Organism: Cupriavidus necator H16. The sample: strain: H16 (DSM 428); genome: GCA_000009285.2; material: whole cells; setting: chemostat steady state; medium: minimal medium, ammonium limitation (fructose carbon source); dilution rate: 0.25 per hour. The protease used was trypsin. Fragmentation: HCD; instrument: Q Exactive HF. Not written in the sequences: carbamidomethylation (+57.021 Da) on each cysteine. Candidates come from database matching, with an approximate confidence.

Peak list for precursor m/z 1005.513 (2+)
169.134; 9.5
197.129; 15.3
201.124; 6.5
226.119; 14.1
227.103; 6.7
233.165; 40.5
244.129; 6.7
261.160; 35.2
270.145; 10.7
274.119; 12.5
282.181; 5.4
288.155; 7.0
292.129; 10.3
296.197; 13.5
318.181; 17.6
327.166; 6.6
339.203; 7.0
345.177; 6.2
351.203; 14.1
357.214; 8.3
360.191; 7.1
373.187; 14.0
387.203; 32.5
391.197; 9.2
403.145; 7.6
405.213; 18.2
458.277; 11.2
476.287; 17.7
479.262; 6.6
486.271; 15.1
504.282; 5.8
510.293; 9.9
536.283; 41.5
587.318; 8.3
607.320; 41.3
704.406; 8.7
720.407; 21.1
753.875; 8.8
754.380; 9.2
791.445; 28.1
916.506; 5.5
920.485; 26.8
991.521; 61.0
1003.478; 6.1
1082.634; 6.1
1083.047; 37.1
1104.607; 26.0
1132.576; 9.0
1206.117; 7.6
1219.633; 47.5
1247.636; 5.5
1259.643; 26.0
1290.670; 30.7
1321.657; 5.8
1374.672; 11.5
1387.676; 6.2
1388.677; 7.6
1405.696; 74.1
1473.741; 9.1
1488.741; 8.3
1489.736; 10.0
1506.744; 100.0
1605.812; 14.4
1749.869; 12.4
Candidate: LFGSVTN[Deamidated]ADIAEALAGQGFK
Match confidence: high, 99%
Molecular formula: C90H140N22O30
Theoretical neutral mass: 2009.0106 Da
Explained intensity: 78%
Bond coverage: 16 of 19
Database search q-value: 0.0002
Protein match: Large ribosomal subunit protein bL9 (rplI, Q0K9E8)
Position in protein: 89-108
Taxon: Cupriavidus necator
Neutral mass: 2009.011 Da
Ions assigned: y15 at 1506.744, y14 at 1405.696, y10 at 991.521, y12 at 1219.633, y5 at 536.283, y6 at 607.320, a2 at 233.165, b2 at 261.160, b4-H2O at 387.203, y13 at 1290.670, y8 at 791.445, y9 at 920.485, y11 at 1104.607, y7 at 720.407, b4 at 405.213, a5 at 476.287, b3 at 318.181, b5-H2O at 486.271, y16 at 1605.812, y3 at 351.203, GSV-H2O internal at 226.119, FGS-H2O internal at 274.119, y18 at 1749.869, SVT-H2O internal at 270.145, FGS internal at 292.129, y15-H2O 13C at 1489.736, FGSV internal at 391.197, y15²⁺ 13C at 754.380, y15²⁺ at 753.875, b6-H2O at 587.318, y15-H2O at 1488.741, y14-NH3 at 1388.677, TN[Deamidated]AD internal at 403.145, SVT internal at 288.155, GSV internal at 244.129, y4 at 479.262, VT internal at 201.124, y14-H2O at 1387.676, GSVT internal at 345.177, b5 at 504.282